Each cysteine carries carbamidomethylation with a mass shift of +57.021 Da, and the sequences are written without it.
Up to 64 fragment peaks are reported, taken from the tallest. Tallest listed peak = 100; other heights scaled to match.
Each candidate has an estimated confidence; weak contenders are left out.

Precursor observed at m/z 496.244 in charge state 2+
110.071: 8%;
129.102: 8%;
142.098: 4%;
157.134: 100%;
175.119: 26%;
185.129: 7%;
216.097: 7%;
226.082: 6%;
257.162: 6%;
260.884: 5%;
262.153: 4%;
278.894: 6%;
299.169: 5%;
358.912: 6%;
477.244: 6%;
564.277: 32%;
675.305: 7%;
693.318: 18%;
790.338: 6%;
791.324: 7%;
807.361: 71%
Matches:
1) AINESTNSR [confident, 99%]
Share of listed intensity explained: 84% | Residues the ladder does not order: A1-I2, T6-N7
Assigned peaks:
175.119  y1+
262.153  y2+
477.244  y4+
564.277  y5+
693.318  y6+
807.361  y7+
185.129  b2+
299.169  b3+
675.305  y6-H2O+
790.338  y7-NH3+
157.134  a2+
216.097  internal-TN

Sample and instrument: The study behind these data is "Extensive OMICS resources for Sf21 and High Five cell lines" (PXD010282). Species listed for the study: Spodoptera frugiperda and Trichoplusia ni. The sample: strain: Sf21; material: cells; extract: tryptic peptides, high pH reversed-phase prefractionated; method: MaxQuant Andromeda peak list, HCD FTMS. Protease used: trypsin. Processing: isotope clusters collapsed and converted to charge 1; other peaks left as measured.